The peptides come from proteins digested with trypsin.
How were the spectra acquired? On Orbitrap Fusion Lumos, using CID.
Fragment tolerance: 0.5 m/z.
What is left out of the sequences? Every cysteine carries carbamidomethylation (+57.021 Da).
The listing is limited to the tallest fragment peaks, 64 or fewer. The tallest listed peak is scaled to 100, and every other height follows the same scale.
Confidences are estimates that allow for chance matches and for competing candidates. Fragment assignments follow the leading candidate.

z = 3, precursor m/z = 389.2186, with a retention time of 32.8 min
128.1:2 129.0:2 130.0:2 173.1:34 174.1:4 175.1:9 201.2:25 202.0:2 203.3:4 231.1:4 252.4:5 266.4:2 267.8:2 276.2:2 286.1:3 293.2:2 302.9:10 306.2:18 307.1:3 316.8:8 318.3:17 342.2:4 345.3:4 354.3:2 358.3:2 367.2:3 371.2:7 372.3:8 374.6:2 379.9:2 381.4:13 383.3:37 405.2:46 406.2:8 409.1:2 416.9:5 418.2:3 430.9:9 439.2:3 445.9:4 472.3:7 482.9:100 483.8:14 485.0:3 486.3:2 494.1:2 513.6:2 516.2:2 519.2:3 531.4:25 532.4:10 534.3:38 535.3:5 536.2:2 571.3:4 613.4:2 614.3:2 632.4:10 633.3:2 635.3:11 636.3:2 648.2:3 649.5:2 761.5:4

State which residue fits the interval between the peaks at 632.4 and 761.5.
Here the gap is 129.1, a match for glutamate (E) with its residue mass of 129.0.

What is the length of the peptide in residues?
It has 10 residues.

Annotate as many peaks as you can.
175.1 is y1 +R, 306.2 is y2 +M, 405.2 is y3 +V, 534.3 is y4 +E, 635.3 is y5 +T, 318.3 is y5^2, 445.9 is y8^2 +AAI, 276.2 is b2 +FK, 531.4 is b5 +AAI, 266.4 is b5^2, 632.4 is b6 +T, 316.8 is b6^2, 761.5 is b7 +E, 381.4 is b7^2, 430.9 is b8^2 +V, 383.3 is p-H2O^3, 406.2 is y3 isotope, 532.4 is b5 isotope, 535.3 is y4 isotope, 633.3 is b6 isotope, 636.3 is y5 isotope

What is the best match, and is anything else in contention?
{"FKAAITEVMR": "almost certain, 99%"}